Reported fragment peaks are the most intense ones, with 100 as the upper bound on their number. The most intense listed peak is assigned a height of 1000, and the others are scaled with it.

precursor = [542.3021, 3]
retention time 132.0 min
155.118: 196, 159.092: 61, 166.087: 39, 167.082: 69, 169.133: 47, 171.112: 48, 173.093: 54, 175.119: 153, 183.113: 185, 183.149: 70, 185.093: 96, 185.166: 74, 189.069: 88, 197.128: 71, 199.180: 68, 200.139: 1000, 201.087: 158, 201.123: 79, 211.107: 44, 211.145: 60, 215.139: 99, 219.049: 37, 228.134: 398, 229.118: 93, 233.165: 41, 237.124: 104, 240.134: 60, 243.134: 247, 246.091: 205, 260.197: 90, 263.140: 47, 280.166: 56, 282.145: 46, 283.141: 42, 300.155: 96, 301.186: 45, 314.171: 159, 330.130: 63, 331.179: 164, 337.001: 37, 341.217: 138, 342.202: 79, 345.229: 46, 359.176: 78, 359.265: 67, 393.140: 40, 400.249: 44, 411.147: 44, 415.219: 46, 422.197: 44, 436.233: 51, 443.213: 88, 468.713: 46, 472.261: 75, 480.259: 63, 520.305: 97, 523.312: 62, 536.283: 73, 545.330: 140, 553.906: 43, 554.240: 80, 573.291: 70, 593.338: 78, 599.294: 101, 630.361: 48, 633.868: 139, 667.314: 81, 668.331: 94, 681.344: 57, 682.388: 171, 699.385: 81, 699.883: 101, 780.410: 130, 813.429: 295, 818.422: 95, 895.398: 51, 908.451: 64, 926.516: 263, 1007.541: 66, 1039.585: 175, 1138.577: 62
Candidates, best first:
1. NIMGGLLLMHADVIK: 99%
Modifications: none | Elemental formula: C72H125N19O19S2 | Error: +0.3 ppm | Matched intensity: 40% | Backbone bonds with an ion: 9 of 14 | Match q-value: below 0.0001 | Measured neutral mass: 1623.884 Da | Order taken from the database: N1-I2, G4-L6, A11-D12, I14-K15
Fragment matches: 200.139 a2, 211.107 b2-NH3, 228.134 b2, 246.091 internal-MGG, 260.197 y2, 331.179 a3, 341.217 internal-GGLL, 359.176 b3, 359.265 y3, 520.305 y9^2+, 545.330 y5, 633.868 y12^2+, 682.388 y6, 699.385 b7, 813.429 y7, 926.516 y8

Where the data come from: The sample was sourced from Aquifex aeolicus. Experimental condition: strain: VF5; material: cells; medium: SME mineral medium with thiosulfate under H2/CO2; time: late exponential phase; extract: total protein extract (5% SDS), S-Trap digestion. Digestion was done with trypsin. Instrument: Q Exactive; fragmentation: HCD.